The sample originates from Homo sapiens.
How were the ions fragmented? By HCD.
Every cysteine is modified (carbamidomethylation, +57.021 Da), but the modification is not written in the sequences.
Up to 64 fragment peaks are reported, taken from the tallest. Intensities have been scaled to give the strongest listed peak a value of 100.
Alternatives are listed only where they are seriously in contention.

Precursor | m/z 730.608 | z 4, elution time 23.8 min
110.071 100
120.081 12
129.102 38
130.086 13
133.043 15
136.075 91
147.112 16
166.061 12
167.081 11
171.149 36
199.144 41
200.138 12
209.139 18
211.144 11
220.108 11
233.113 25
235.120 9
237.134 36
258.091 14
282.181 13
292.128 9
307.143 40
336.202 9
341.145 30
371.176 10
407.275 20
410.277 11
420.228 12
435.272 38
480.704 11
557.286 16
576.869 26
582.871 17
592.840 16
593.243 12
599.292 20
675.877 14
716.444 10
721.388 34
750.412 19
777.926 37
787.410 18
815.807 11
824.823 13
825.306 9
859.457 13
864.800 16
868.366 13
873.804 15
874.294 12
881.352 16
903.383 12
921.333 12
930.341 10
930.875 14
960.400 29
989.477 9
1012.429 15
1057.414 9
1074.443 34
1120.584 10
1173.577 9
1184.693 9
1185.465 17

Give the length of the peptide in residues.
The peptide has 26 residues.

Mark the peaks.
147.112 is y1 | 307.143 is y2 | 420.228 is y3 | 557.286 is y4 | 903.383 is y7 | 960.400 is y8 | 480.704 is y8++ | 1074.443 is y9 | 868.366 is y14++ | 199.144 is b2 | 435.272 is b4 | 716.444 is b7 | 282.181 is b8+++ | 592.840 is b12++ | 721.388 is b14++ | 777.926 is b15++ | 859.457 is b16++ | 129.102 is y1-H2O | 130.086 is y1-NH3 | 1057.414 is y9-NH3 | 1185.465 is y10-NH3 | 593.243 is y10-NH3++ | 171.149 is a2 | 407.275 is a4 | 200.138 is int(AK) | 209.139 is int(VH-CO) | 211.144 is int(PL) | 235.120 is int(HP) | 237.134 is int(VH) | 258.091 is int(PC) | 292.128 is int(YQ) | 336.202 is int(VVH) | 341.145 is int(PGAD) | 371.176 is int(PCL) | 410.277 is int(PLAK) | 110.071 is imm(H) | 133.043 is imm(C(cam)) | 136.075 is imm(Y)

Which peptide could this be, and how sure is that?
VVVHPLAKPGADPCLYQNGGCEHICK, probability 0.99

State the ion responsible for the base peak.
The ion imm(H) gives the peak at m/z 110.071; it corresponds to the immonium ion of histidine.

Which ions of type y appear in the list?
y1, y2, y3, y4, y7, y8, y9 and y14.

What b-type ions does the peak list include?
b2, b4, b7, b8, b12, b14, b15 and b16.

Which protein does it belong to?
Pro-epidermal growth factor (EGF, P01133), residues 732 to 757.